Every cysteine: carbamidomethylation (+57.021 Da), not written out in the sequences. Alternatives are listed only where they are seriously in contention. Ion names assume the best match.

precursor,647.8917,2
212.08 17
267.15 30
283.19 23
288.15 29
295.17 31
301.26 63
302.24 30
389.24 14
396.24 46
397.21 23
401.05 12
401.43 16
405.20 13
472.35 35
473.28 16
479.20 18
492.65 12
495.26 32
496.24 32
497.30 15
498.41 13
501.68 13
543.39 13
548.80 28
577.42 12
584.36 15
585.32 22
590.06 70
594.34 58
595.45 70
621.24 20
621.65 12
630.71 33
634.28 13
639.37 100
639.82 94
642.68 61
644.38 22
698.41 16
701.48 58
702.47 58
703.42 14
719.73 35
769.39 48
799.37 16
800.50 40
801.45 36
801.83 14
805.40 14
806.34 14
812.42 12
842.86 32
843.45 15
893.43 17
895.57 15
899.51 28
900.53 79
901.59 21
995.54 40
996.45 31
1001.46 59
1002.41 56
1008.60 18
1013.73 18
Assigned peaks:
ion	m/z
b2	212.08
b3	283.19
y2	288.15
b4	396.24
y3	401.43
y4	472.35
b5	495.26
y5	543.39
b6-NH3	577.42
b6	594.34
b7-NH3	634.28
y6	644.38
y7	701.48
y8	800.50
b9-H2O	805.40
y9	899.51
Leading candidate: NPAIVVGTAALLR 99%
Molecular formula: C58H103N17O16; Calculated mass: 1293.7769 Da; Intensity explained: 23%; Backbone bonds with an ion: 10 of 12; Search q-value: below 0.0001; Source protein: NADH dehydrogenase subunit 11 (AB1Y20_017134, A0AB34ICG3); Location: 494-506

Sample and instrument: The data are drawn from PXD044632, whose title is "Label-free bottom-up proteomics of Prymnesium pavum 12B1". Taxon: Prymnesium parvum. Experimental condition: strain: 12B1; material: lyophilized cell pellet; extract: tryptic peptides (urea/SDS lysate). enzyme=trypsin. Mass spectrometer Orbitrap Fusion, fragmentation CID. Fragment tolerance: 0.5 m/z.